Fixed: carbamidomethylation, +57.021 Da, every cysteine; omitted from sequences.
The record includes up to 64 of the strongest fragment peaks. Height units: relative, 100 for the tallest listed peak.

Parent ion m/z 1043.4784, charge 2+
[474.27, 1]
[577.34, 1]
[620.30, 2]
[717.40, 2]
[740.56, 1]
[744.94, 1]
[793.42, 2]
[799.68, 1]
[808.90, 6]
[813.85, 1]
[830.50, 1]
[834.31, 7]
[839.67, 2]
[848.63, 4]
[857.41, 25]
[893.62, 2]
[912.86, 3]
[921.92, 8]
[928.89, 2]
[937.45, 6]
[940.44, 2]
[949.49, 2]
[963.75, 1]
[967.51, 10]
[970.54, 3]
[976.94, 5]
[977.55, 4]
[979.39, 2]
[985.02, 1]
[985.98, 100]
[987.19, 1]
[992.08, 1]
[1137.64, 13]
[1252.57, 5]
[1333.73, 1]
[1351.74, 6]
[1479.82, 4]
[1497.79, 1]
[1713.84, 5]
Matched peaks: 474.27 (y4) | 830.50 (y7 +LSR) | 977.55 (y8 +F) | 1137.64 (y9 +C) | 1252.57 (y10 +D) | 1479.82 (y12 +QV) | 808.90 (y13++ +H) | 1713.84 (y14 +P) | 857.41 (y14++) | 937.45 (y15++ +C) | 985.98 (y16++ +P) | 834.31 (b7) | 949.49 (b8 +D) | 970.54 (b16++) | 848.63 (y14-H2O++) | 976.94 (y16-H2O++)
Candidate peptides: {"DPCPHQVDCFLSRPTEK": "high"}
Mods: only the fixed ones
Mass error: +0.7 ppm
Explained intensity: 78%
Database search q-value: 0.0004

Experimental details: Organisms in this study: Mus musculus and Rattus norvegicus. Experimental condition: material: brain membrane fraction; treatment: affinity purification with anti-NXPH3; method: Orbitrap Elite, CID top10. The enzyme used for digestion was trypsin. Fragmentation: CID. MS2 resolution: low (0.5 m/z tolerance).